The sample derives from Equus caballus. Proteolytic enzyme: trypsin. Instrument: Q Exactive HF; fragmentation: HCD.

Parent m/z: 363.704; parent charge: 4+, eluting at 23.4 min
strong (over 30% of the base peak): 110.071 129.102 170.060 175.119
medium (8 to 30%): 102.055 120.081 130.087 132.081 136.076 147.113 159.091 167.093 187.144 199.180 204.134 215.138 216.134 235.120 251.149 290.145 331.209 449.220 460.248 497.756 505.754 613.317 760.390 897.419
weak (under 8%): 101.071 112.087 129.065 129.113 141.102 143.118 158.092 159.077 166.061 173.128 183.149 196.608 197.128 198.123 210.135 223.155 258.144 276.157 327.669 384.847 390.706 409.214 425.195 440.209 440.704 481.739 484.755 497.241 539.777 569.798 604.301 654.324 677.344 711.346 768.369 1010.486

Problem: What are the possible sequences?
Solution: IISKIENH(+57.02)EGVR (prob. 85%); else anything else (prob. 15%)

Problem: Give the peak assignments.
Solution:
  175.119 y1
  331.209 y3
  460.248 y4
  654.324 y5
  327.669 y5 2+
  768.369 y6
  897.419 y7
  449.220 y7 2+
  1010.486 y8
  505.754 y8 2+
  569.798 y9 2+
  613.317 y10 2+
  409.214 y10 3+
  158.092 y1-NH3
  440.209 y7-H2O 2+
  440.704 y7-NH3 2+
  497.241 y8-NH3 2+
  604.301 y10-H2O 2+
  199.180 a2
  102.055 imm(E)
  110.071 imm(H)
  112.087 imm(R-NH3)
  129.113 imm(R)

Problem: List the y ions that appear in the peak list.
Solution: y1, y3, y4, y5, y6, y7, y8, y9 and y10.

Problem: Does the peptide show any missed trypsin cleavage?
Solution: The count is 1, after K4.